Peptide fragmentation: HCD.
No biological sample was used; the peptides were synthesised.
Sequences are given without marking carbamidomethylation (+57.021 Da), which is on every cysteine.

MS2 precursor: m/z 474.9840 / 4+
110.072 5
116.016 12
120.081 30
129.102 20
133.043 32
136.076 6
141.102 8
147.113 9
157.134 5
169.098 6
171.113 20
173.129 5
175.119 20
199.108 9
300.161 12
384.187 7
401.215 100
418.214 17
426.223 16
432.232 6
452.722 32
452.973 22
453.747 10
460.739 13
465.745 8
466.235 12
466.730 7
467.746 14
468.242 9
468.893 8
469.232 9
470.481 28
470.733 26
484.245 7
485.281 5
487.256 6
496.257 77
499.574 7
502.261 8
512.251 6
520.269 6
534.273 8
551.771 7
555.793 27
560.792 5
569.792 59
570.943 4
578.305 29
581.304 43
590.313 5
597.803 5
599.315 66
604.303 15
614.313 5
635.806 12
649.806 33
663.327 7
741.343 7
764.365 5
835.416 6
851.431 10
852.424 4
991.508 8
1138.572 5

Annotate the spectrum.
401.215 (y3), 496.257 (b10^2), 599.315 (y5), 569.792 (b11^2), 581.304 (y5-18), 649.806 (b12^2), 133.043 (immonium C(cam)), 120.081 (immonium F), 470.481 (prec-18^4), 470.733 (prec-18^4 M+1), 175.119 (y1), 171.113 (PT-28 internal), 418.214 (b8^2), 467.746 (b9^2), 300.161 (y5^2), 199.108 (PT internal), 991.508 (b10), 502.261 (y4), 141.102 (a2), 499.574 (b14^3), 384.187 (y3-17), 487.256 (b10-18^2), 169.098 (b2), 835.416 (b8), 1138.572 (b11), 110.072 (immonium H)

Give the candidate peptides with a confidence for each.
APSHRASQVGFCPTPER, probability 99%